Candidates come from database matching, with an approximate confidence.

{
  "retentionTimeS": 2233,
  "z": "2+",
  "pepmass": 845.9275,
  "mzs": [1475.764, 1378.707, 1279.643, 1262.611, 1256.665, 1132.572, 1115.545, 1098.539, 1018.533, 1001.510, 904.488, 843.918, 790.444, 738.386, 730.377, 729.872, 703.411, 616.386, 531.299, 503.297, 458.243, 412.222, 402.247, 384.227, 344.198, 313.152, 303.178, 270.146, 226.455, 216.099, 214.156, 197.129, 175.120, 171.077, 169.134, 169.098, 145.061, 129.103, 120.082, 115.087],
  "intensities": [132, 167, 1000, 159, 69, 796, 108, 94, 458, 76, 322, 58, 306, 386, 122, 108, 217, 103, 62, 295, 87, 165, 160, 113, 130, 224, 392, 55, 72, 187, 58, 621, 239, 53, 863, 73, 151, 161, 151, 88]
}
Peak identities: y1 +R (175.12), y3 +GA (303.18), y4 +V (402.25), y5 +T (503.30), y6 +L (616.39), y7 +S (703.41), y8 +S (790.44), y9 +N (904.49), y10 +N (1018.53), y11 +N (1132.57), y12 +F (1279.64), y13 +V (1378.71), y14 +P (1475.76), y14^2 (738.39), b2 +SG (145.06), b3 +A (216.10), b4 +P (313.15), b5 +V (412.22), y10-17 (1001.51), y11-17 (1115.55), y12-17 (1262.61), y14-17^2 (729.87), a5 (384.23), int(AP) (169.10), int(PV-28) (169.13), int(PV) (197.13), int(PVF) (344.20), int(PVFN) (458.24), immonium F (120.08), y14-17^2 isotope (730.38)
Proposed peptide: SGAPVFNNNSSLTVGAR
Certainty: firm
Formula: C71H115N23O25 | Monoisotopic mass: 1689.8434 Da | Backbone bonds with an ion: 14 of 16 | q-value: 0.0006 | Precursor neutral mass: 1689.840 Da | Peptide ends: one end was not made by the enzyme

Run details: Proteolysis: trypsin. Fragmented by HCD.